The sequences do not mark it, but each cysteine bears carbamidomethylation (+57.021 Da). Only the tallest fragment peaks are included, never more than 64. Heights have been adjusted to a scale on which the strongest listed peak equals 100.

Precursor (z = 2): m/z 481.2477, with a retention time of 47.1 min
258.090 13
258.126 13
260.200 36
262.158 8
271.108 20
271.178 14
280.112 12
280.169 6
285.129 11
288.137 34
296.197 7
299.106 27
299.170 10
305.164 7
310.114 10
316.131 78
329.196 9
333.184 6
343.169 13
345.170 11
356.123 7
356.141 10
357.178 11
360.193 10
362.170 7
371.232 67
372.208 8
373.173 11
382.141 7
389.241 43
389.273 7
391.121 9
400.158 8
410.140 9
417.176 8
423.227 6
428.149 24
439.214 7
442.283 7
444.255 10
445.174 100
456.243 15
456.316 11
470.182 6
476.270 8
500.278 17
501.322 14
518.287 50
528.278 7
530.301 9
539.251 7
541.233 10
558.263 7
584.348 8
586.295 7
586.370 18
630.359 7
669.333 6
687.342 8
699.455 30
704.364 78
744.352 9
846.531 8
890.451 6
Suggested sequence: AWWEELK [very high, 99%]
Modified residues: none | Precursor error: +10.7 ppm | Explained intensity: 40% | Backbone bonds with an ion: 5 of 6 | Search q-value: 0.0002 | Neutral mass: 960.481 Da | Order not shown by the fragments: L6-K7
Fragment assignments:
258.126: b2
260.200: y2
371.232: y3-H2O
389.241: y3
445.174: internal-WEE
500.278: y4-H2O
518.287: y4
558.263: internal-WEEL
687.342: y5-NH3
704.364: y5
890.451: y6

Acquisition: Sample: Hordeum vulgare. Peptides were produced with trypsin as the protease. The peptides were measured on maXis.